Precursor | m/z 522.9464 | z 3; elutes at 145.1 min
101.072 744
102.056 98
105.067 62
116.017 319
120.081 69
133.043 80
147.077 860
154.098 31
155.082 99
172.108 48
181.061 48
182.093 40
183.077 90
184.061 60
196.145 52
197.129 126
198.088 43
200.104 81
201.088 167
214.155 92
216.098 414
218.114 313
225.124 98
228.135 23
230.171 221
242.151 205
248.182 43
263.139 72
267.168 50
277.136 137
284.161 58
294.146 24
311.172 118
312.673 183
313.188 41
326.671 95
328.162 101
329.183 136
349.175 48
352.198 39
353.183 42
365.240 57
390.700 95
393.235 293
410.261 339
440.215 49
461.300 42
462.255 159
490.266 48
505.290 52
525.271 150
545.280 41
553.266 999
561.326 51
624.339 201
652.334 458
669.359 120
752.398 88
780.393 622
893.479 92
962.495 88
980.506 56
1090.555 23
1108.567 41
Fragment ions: 147.077: y1 +Q | 218.114: y2 +A | 393.235: b1 +[+229.1629]-Y | 553.266: b2 +C[+57.0215] | 652.334: b3 +V | 780.393: b4 +Q | 893.479: b5 +L | 980.506: b6 +S | 1108.567: b7 +Q | 200.104: y2-H2O | 201.088: y2-NH3 | 328.162: y3-H2O | 962.495: b6-H2O | 1090.555: b7-H2O | 365.240: a1 | 525.271: a2 | 624.339: a3 | 752.398: a4 | 198.088: SQ-H2O internal | 214.155: QL-CO internal | 216.098: SQ internal | 228.135: VQ internal | 242.151: QL internal | 311.172: QLS-H2O internal | 313.188: IQA internal | 329.183: QLS internal | 101.072: Q immonium | 133.043: C(cam) immonium | 230.171: tag ion
Putative peptide: [+229.1629]-YC[+57.0215]VQLSQIQAQ
Est. probability: 99%
Mods: a TMT 6/10/11-plex tag on the N-terminus and carbamidomethylation on C2
Elemental formula: C65[13C]4H112N17[15N]O21S
Explained intensity: 69%
Bond coverage: 9 of 10
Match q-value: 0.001
Protein match: Keratin, type I cytoskeletal 10 (KRT10, P13645)
Location: 400-410
Measured neutral mass: 1565.817 Da
Order not fixed by the main ion series: I8-Q9

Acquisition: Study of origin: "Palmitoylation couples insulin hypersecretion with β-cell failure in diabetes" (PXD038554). Sample source (organism): Mus musculus. The study asks how the depalmitoylation enzyme APT1 (Lypla1) shapes insulin secretion and β-cell failure in diabetes. Palmitoylated proteins were enriched by acyl-resin assisted capture from pancreatic islets of APT1 global knockout mice and profiled by TMT-labelled proteomics to find APT1 substrates, leading to Scamp1. Sample details: material: pancreatic islets; extract: acyl-RAC palmitoylated protein enrichment. Proteolysis: trypsin. Instrument | Q Exactive HF.